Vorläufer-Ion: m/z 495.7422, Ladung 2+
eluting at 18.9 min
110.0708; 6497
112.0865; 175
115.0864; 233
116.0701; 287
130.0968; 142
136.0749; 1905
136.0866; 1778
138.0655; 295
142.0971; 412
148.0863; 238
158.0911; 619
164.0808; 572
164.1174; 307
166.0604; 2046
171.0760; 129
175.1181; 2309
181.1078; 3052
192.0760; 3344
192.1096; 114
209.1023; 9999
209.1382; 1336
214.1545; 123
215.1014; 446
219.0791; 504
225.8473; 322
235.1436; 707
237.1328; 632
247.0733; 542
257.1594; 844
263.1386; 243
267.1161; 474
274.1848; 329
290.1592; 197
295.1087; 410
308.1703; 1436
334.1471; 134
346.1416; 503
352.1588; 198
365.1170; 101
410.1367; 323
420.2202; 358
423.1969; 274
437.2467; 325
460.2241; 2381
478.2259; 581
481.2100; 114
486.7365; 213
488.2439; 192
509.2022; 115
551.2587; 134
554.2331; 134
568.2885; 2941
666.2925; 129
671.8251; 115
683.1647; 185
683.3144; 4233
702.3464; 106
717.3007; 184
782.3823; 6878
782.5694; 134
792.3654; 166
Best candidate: AHVDMYVR
Probability correct: 0.99
Modifications: none | Molecular formula: C43H67N13O12S | Theoretical neutral mass: 989.4753 Da | Backbone bonds with an ion: 7 of 7 | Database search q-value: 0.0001 | Protein: Transcriptional adapter 2-beta (TADA2B, Q86TJ2) | Position in protein: 204-211 | Protein's organism: Homo sapiens | Neutral mass: 989.470 Da | Order not fixed by the main ion series: none
Fragment annotation: 110.0708 = immonium H; 112.0865 = immonium R-NH3; 136.0749 = immonium Y; 158.0911 = y1-NH3; 175.1181 = y1; 181.1078 = a2; 209.1023 = b2; 209.1382 = HV-CO internal; 215.1014 = VD internal; 219.0791 = DM-CO internal; 235.1436 = YV-CO internal; 237.1328 = HV internal; 247.0733 = DM internal; 257.1594 = y2-NH3; 263.1386 = YV internal; 267.1161 = MY-CO internal; 274.1848 = y2; 290.1592 = b3-H2O; 295.1087 = MY internal; 308.1703 = b3; 346.1416 = VDM internal; 352.1588 = HVD internal; 410.1367 = DMY internal; 420.2202 = y3-NH3; 423.1969 = b4; 437.2467 = y3; 460.2241 = y7^2; 486.7365 = parent-H2O^2; 509.2022 = VDMY internal; 551.2587 = y4-NH3; 554.2331 = b5; 568.2885 = y4; 666.2925 = y5-NH3; 683.3144 = y5; 717.3007 = b6; 782.3823 = y6

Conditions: Organism of origin: Homo sapiens. The peptides result from digestion with trypsin. These are HCD spectra acquired on Q Exactive.